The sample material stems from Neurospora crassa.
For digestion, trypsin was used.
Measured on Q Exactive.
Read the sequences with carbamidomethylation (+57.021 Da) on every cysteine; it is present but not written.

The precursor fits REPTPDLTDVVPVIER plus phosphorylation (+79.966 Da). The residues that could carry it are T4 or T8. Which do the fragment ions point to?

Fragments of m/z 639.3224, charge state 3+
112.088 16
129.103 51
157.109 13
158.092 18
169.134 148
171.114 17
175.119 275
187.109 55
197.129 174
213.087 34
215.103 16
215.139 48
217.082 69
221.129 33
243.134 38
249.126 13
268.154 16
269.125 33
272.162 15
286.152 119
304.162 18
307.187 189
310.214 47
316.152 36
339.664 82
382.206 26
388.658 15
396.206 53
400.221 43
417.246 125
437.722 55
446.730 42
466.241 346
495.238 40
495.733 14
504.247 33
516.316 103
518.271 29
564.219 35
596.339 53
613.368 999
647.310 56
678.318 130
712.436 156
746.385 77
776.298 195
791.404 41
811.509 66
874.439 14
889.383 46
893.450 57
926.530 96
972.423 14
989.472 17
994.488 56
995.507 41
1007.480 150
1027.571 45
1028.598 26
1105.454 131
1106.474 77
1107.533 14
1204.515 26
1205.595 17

Supporting ion data: b6 at 776.298, b7 at 889.383 and y9 at 1027.571. Fit: T4, not T8. Assigned site T4: REPT[Phospho]PDLTDVVPVIER.

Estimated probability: 0.99
Peak annotations: y5 613.368, b4-H3PO4 466.241, y1 175.119, b6 776.298, y5^2+ 307.187, internal VP 197.129, y6 712.436, b9-H3PO4 1007.480, internal VP-CO 169.134, b9 1105.454, b6-H3PO4 678.318, y3 417.246, b2 286.152, y4 516.316, y8 926.530, b6-H3PO4^2+ 339.664, internal TD 217.082, y7 811.509, internal DV-CO 187.109, b7-H3PO4^2+ 396.206, y5-NH3 596.339, internal LT 215.139, internal PVI 310.214, b7 889.383, y9 1027.571, y3-NH3 400.221, b8-H3PO4^2+ 446.730, b7-H3PO4 791.404, internal IE 243.134, internal TDV 316.152, b4 564.219, internal PD 213.087, b2-NH3 269.125, b9-H3PO4^2+ 504.247, b10 1204.515, y2 304.162, y1-NH3 158.092, internal DV 215.103, immonium R-NH3 112.088, b8-H2O 972.423, y1-H2O 157.109